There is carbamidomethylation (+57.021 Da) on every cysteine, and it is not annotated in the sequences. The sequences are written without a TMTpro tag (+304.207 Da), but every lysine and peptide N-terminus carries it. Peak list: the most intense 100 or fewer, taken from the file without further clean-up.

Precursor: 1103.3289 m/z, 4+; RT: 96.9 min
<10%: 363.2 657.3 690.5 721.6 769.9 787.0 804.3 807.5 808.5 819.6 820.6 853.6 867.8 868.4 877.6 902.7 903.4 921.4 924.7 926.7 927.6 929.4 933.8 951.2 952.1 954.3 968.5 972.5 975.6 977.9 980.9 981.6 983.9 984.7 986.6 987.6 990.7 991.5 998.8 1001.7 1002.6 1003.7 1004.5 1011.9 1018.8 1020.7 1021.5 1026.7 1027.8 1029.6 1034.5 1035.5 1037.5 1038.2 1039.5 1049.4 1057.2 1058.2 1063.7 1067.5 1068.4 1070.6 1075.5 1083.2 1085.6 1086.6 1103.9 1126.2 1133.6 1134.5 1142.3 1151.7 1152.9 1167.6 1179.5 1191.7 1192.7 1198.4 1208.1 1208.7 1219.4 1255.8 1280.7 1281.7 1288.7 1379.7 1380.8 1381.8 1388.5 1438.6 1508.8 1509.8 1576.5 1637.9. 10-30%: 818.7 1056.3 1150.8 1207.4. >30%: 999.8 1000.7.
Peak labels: 807.5 y5 | 721.6 y12++ | 818.7 y14++ | 951.2 y17++ | 999.8 y18++ | 1056.3 y19++ | 690.5 b4 | 853.6 b5 | 981.6 b6 | 1280.7 b9 | 1379.7 b10 | 1207.4 b19++ | 990.7 y18-H2O++ | 1150.8 b18++ or y9 | 808.5 y5 iso1 | 1281.7 b9 iso1 | 1380.8 b10 iso1
Sequences that fit:
- SNALYQDALVEEDVDSFVIPPPAPPPPPGSAQPGMAK (firm)
Molecular formula: C187[13C]14H311N43[15N]4O61S
Precursor error: +2.6 ppm
Intensity explained: 53%
Backbone bonds with an ion: 11 of 36
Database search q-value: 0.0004
From protein: SH3 and multiple ankyrin repeat domains protein 2 (SHANK2, Q9UPX8)
Order taken from the database: S1-L4, D7-L9, E11-V18, P21-A23, P26-Q32, P33-K37

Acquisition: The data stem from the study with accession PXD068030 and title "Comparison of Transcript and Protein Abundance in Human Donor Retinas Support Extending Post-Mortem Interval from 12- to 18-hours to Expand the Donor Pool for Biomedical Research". The biological source of the sample is Homo sapiens. Sample details: material: retina (macular punch inferior to fovea); mixed in multiplex: post-mortem interval 12 h and 18 h, 7 donors; fraction: high pH fraction 23% acetonitrile. Enzymatic digestion was performed using trypsin. The mass spectrometer used was Orbitrap Eclipse, with CID as the fragmentation method. Fragment m/z values are accurate only to about 0.5.